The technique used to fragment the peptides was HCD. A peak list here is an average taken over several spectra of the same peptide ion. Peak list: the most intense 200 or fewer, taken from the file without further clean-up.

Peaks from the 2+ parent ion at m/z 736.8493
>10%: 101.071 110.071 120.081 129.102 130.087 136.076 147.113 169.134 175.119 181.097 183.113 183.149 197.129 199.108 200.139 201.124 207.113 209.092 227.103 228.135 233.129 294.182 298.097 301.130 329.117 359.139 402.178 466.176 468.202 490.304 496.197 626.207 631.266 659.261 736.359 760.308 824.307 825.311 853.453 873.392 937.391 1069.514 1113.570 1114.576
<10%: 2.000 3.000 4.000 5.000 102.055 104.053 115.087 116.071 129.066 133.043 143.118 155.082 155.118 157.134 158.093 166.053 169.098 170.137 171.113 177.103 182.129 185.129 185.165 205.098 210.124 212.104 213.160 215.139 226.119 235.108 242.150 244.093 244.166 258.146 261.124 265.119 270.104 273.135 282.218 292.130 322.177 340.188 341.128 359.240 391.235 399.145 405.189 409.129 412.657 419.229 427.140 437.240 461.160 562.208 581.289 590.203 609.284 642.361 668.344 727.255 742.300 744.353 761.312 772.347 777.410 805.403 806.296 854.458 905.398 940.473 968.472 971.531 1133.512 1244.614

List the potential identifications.
EPIPVIPTC[Carbamidomethyl]HYM[Oxidation]
Match confidence: firm, 99%
Alternative assignments: nothing close

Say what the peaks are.
y6 (824.31), a2 (199.11), y6-CH4SO (760.31), immonium Y (136.08), b2-H2O (209.09), internal PTC[Carbamidomethyl]H (496.20), immonium H (110.07), b2 (227.10), internal PTC[Carbamidomethyl]HY (659.26), y3 (466.18), y3-CH4SO (402.18), internal PTC[Carbamidomethyl] (359.14), y7 (937.39), y4 (626.21), y9-CH4SO (1069.51), y7-CH4SO (873.39), y6 13C (825.31), y2 (329.12), y4-CH4SO (562.21), y9 (1133.51), internal PTC[Carbamidomethyl]-H2O (341.13), b3-H2O (322.18), y6-CH4SO 13C (761.31), a1 (102.06), y6-H2O (806.30), y5 (727.26), immonium M (104.05), internal C[Carbamidomethyl]HY (461.16), b4-H2O (419.23), y1 (166.05), y6 2+ (412.66), b3 (340.19), internal TC[Carbamidomethyl]H (399.15), y2-CH4SO (265.12), b4 (437.24), internal PVIPTC[Carbamidomethyl] (668.34), immonium C(cam) (133.04)

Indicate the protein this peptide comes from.
Succinate dehydrogenase flavoprotein subunit (sdhA, P0AC41), residues 345 to 356.